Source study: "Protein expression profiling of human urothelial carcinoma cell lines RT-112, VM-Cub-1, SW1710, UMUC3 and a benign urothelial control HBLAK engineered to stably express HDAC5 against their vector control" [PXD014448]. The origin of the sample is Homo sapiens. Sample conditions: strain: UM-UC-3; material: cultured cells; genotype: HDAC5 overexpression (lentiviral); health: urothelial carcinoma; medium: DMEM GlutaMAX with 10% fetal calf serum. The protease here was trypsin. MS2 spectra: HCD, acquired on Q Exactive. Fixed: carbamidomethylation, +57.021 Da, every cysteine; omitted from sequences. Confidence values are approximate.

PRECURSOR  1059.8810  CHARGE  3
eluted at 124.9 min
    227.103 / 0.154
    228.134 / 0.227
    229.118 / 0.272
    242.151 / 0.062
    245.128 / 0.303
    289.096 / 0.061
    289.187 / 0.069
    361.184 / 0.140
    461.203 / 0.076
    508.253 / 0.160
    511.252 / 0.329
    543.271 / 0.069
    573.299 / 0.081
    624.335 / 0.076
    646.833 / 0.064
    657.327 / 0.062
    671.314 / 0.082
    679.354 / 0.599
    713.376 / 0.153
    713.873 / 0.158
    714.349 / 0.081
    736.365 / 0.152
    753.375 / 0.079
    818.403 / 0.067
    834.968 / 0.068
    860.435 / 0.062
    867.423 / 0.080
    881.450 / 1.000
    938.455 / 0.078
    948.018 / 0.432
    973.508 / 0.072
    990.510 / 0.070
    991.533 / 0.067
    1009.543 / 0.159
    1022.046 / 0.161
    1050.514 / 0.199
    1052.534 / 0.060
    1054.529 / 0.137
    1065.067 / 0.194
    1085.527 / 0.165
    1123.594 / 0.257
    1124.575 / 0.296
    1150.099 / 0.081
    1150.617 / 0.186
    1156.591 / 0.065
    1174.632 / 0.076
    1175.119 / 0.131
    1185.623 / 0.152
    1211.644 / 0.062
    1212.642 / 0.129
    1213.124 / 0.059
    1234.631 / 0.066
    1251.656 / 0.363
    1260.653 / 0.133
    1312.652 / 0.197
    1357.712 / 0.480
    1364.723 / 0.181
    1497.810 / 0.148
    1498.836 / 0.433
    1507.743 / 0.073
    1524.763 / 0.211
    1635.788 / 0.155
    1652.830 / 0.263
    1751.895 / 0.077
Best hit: EVKGDLENAFLN[-17.0265]LVQCIQNKPLYFADR
Probability correct: 0.70
Peak assignments:
    227.103 / 0.154 <?>
    228.134 / 0.227 <internal VQ>
    229.118 / 0.272 <b2>
    242.151 / 0.062 <internal IQ>
    245.128 / 0.303 <?>
    289.096 / 0.061 <internal QC>
    289.187 / 0.069 <?>
    361.184 / 0.140 <y3>
    461.203 / 0.076 <?>
    508.253 / 0.160 <y4>
    511.252 / 0.329 <b5-H2O>
    543.271 / 0.069 <b10-H2O^2>
    573.299 / 0.081 <?>
    624.335 / 0.076 <b6-H2O>
    646.833 / 0.064 <?>
    657.327 / 0.062 <b12^2>
    671.314 / 0.082 <y5>
    679.354 / 0.599 <?>
    713.376 / 0.153 <?>
    713.873 / 0.158 <b13^2>
    714.349 / 0.081 <?>
    736.365 / 0.152 <?>
    753.375 / 0.079 <b7-H2O>
    818.403 / 0.067 <y13-NH3^2>
    834.968 / 0.068 <?>
    860.435 / 0.062 <?>
    867.423 / 0.080 <b8-H2O>
    881.450 / 1.000 <y7>
    938.455 / 0.078 <b9-H2O>
    948.018 / 0.432 <?>
    973.508 / 0.072 <?>
    990.510 / 0.070 <?>
    991.533 / 0.067 <y8-H2O>
    1009.543 / 0.159 <y8>
    1022.046 / 0.161 <?>
    1050.514 / 0.199 <?>
    1052.534 / 0.060 <?>
    1054.529 / 0.137 <?>
    1065.067 / 0.194 <?>
    1085.527 / 0.165 <b10-H2O>
    1123.594 / 0.257 <y9>
    1124.575 / 0.296 <?>
    1150.099 / 0.081 <?>
    1150.617 / 0.186 <?>
    1156.591 / 0.065 <?>
    1174.632 / 0.076 <?>
    1175.119 / 0.131 <?>
    1185.623 / 0.152 <?>
    1211.644 / 0.062 <?>
    1212.642 / 0.129 <?>
    1213.124 / 0.059 <?>
    1234.631 / 0.066 <y10-NH3>
    1251.656 / 0.363 <y10>
    1260.653 / 0.133 <?>
    1312.652 / 0.197 <?>
    1357.712 / 0.480 <?>
    1364.723 / 0.181 <y11>
    1497.810 / 0.148 <?>
    1498.836 / 0.433 <?>
    1507.743 / 0.073 <y12-NH3>
    1524.763 / 0.211 <y12>
    1635.788 / 0.155 <y13-NH3>
    1652.830 / 0.263 <y13>
    1751.895 / 0.077 <y14>